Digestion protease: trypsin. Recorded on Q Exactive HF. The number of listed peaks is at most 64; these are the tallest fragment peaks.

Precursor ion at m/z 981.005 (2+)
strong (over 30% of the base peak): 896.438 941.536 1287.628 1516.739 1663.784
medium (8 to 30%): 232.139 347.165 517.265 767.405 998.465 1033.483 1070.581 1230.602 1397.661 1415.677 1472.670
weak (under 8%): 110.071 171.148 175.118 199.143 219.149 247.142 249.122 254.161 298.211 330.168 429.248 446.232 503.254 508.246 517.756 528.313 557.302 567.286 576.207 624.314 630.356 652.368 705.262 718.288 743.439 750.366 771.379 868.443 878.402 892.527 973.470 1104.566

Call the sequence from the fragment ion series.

The precursor at m/z 981.005 with charge 2+ has a neutral mass of 1959.995 Da.

Series: y; read from: C-terminus; start: water plus a proton (19.018):
y1 175.118: +156.100 = R
y2 232.139: +57.021 = G
y3 347.165: +115.026 = maybe D
y4 446.232: +99.067 = V
y5 517.265: +71.033 = A
y6 630.356: +113.091 = L/I
y7 743.439: +113.083 = L/I
y9 941.536: +198.097 = a gap that fits P + T (order open)
y10 1070.581: +129.045 = E
y11 1230.602: +160.021 = C(+57.02)
y12 1287.628: +57.026 = G
y13 1415.677: +128.049 = Q
y14 1516.739: +101.062 = T
Gap between the last y ion and the whole peptide (MH+): 444.26 = a gap that this step does not resolve

From the N-terminus, the b series, with one proton (1.007) as its origin:
b2 199.143: +198.136 = maybe V + V
b3 298.211: +99.068 = V

From b 298.211, y 1516.739 and the neutral mass: 147.06 = F

That gives (198.136 Da)VFTQGC(cam)E(198.097 Da)LLAV(115.026 Da)GR; these steps do not settle the rest. L = Leu or Ile.

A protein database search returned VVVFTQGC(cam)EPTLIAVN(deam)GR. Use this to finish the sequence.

198.136 = VV (calculated 198.137)
198.097 = PT (calculated 198.100)
115.026 = N(deam) (calculated 115.027)
Its calculated mass is 1960.009 Da, and the precursor gives 1959.995.

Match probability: 99%
Annotated peaks: 171.148 (a2); 175.118 (y1); 199.143 (b2); 219.149 (VF-CO internal); 232.139 (y2); 247.142 (VF internal); 249.122 (FT internal); 298.211 (b3); 347.165 (y3); 446.232 (y4); 517.265 (y5); 528.313 (b5-H2O); 630.356 (y6); 743.439 (y7); 750.366 (y14-NH3++); 941.536 (y9); 1070.581 (y10); 1230.602 (y11); 1287.628 (y12); 1397.661 (y13-H2O); 1415.677 (y13); 1516.739 (y14); 1663.784 (y15)